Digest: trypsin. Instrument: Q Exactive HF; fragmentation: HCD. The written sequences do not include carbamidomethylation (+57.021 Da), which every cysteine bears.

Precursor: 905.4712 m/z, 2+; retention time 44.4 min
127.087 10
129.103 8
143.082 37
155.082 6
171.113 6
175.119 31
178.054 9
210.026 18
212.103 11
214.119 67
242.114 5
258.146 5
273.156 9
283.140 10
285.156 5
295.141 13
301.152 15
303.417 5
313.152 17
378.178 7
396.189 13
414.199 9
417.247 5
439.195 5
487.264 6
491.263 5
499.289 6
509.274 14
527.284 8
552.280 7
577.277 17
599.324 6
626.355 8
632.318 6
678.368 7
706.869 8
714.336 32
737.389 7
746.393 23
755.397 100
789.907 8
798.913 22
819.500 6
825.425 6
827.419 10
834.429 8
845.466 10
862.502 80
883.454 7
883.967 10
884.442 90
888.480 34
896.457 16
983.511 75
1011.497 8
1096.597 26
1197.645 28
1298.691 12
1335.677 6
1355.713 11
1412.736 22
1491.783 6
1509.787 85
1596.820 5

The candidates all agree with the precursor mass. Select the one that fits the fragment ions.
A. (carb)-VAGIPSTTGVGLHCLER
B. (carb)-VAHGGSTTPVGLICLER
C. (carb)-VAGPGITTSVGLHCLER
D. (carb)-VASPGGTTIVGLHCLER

D, which is (carb)-VASPGGTTIVGLHCLER. Ion matches (b and y): 13 for A, 8 for B, 13 for C and 22 for D.

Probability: 90%
What each peak is: 175.119 -> y1, 417.247 -> y3, 577.277 -> y4, 884.442 -> y7, 1197.645 -> y10, 599.324 -> y10^2+, 1298.691 -> y11, 1355.713 -> y12, 1412.736 -> y13, 706.869 -> y13^2+, 1509.787 -> y14, 755.397 -> y14^2+, 1596.820 -> y15, 798.913 -> y15^2+, 834.429 -> y16^2+, 143.082 -> b1, 214.119 -> b2, 301.152 -> b3, 714.336 -> b8, 827.419 -> b9, 983.511 -> b11, 1096.597 -> b12, 1491.783 -> y14-H2O, 746.393 -> y14-H2O^2+, 789.907 -> y15-H2O^2+, 825.425 -> y16-H2O^2+, 283.140 -> b3-H2O, 273.156 -> a3, 896.457 -> precursor-H2O^2+, 127.087 -> internal PG-CO, 155.082 -> internal PG, 171.113 -> internal GL, 212.103 -> internal PGG, 242.114 -> internal SPG, 313.152 -> internal ASPG, 414.199 -> internal PGGTT, 527.284 -> internal PGGTTI